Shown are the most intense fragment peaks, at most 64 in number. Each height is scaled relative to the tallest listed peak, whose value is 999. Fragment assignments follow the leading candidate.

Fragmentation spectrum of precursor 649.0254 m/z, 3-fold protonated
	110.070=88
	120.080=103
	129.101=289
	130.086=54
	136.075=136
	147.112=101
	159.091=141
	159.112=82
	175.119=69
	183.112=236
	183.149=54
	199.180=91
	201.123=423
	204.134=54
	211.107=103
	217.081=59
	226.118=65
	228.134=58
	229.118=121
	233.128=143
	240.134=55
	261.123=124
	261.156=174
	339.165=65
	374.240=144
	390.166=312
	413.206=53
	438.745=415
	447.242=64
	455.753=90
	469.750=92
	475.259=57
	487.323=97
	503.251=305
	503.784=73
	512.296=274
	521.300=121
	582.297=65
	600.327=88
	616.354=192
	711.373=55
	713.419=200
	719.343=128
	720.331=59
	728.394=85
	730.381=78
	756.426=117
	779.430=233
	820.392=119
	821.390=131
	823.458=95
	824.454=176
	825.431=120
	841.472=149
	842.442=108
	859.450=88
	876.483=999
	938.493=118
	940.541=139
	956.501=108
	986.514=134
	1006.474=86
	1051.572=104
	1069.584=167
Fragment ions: 129.101 is y1-H2O; 130.086 is y1-NH3; 136.075 is Y immonium; 147.112 is y1; 201.123 is a2; 211.107 is b2-H2O; 228.134 is int. VQ; 229.118 is b2; 233.128 is int. PY-CO; 261.123 is int. PY; 261.156 is y2; 339.165 is b3-H2O; 374.240 is y3; 390.166 is int. PYE; 413.206 is b7-H2O++; 438.745 is y7++; 469.750 is b8-H2O++; 487.323 is y4; 503.251 is int. LPYE; 711.373 is b6-NH3; 728.394 is b6; 730.381 is int. PYEIIN; 779.430 is y6; 859.450 is y7-NH3; 876.483 is y7; 938.493 is b8-H2O; 956.501 is b8; 1051.572 is b9-H2O; 1069.584 is b9
Proposed sequence: EVQKDKDLLPYEIINK
ID confidence: very high, 99%
Also possible: none close
Precursor mass error: -1.2 ppm
Bond coverage: 9 of 15
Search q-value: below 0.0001
Protein match: Chaperonin protein BiP (TGME49_311720, A0A125YJG5)
Residues: 117-132
Organism: Toxoplasma gondii
Residues the ladder does not order: E1-V2, Q3-K6, D7-L8, Y11-E12

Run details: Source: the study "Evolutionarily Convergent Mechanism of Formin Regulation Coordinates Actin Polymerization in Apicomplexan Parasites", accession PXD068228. Derived from Toxoplasma gondii ME49. Sample details: strain: ME49; extract: in-gel tryptic digest. The digesting enzyme was trypsin. Spectra from Orbitrap Eclipse.